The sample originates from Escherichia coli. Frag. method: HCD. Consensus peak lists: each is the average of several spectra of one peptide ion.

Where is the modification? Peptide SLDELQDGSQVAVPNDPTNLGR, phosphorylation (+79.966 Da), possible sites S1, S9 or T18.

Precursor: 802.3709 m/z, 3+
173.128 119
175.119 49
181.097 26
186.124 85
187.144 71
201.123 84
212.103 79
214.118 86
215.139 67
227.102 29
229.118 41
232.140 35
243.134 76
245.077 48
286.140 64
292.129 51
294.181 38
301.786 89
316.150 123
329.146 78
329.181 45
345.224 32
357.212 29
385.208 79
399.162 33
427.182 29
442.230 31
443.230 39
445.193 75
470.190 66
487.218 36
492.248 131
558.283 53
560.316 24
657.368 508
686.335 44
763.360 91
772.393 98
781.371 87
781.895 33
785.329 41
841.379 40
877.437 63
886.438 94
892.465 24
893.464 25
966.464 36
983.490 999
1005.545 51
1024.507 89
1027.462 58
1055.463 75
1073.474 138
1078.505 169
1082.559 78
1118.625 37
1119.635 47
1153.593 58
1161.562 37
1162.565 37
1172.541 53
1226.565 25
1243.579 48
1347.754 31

The site is S9: SLDELQDGS(+79.97)QVAVPNDPTNLGR. The evidence from b2+ at 201.123, b3+ at 316.150 and b4+ at 445.193 fits S9 and not S1. Placement on S9 fits y9++ at 492.248, y6+ at 657.368 and y9+ at 983.490; placement on T18 does not.

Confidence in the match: confident
Annotated peaks: y9+ 983.49 | y6+ 657.37 | y9++ 492.25 | b3+ 316.15 | a2+ 173.13 | y7+ 772.39 | y8+ 886.44 | b2+ 201.12 | int(PN) 212.10 | y10+ 1082.56 | int(EL) 243.13 | b4+ 445.19 | b10-H3PO4+ 1055.46 | int(EL-CO) 215.14 | y11+ 1153.59 | y1+ 175.12 | int(DE) 245.08 | int(TNL) 329.18 | b6+ 686.34 | int(LD) 229.12 | y9-NH3+ 966.46 | y2+ 232.14 | y3+ 345.22 | b4-H2O+ 427.18 | y5+ 560.32